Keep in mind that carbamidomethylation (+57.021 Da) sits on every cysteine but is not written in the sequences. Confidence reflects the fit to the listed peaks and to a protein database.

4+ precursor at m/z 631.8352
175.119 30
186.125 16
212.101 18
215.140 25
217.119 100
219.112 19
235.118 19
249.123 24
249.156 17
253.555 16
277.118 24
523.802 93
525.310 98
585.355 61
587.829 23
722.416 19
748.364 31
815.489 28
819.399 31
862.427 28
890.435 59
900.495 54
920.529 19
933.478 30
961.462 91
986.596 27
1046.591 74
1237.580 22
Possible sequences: {"IREYGEAAAFEIGAPNLHPDLIK": 0.90}
Mods: none | Chemical formula: C115H178N30O34 | Theoretical neutral mass: 2523.3122 Da | Matched intensity: 58% | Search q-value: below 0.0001 | Source protein: Ribonuclease Y (rny, Q8DVK7) | Position in protein: 314-336 | Observed mass: 2523.312 Da | Order not fixed by the main ion series: I1-E6, F10-E11, G13-A14, P15-L17, P19-K23
Fragment matches: 212.101 is int(PN) | 219.112 is int(AF) | 235.118 is int(HP) | 249.123 is int(FE-CO) | 277.118 is int(FE) | 523.802 is y9++ | 585.355 is y5+ | 587.829 is y11++ | 722.416 is y6+ | 748.364 is b6+ | 819.399 is b7+ | 890.435 is b8+ | 933.478 is a9+ | 961.462 is b9+ | 1046.591 is y9+ | 1237.580 is b11+

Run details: The sample comes from Streptococcus mutans serotype C. Recorded for this sample: material: cytoplasmic membrane; medium: Terleckyj defined medium; genotype: srtA deletion. Digestion was done with trypsin. Spectrometer: Q Exactive HF.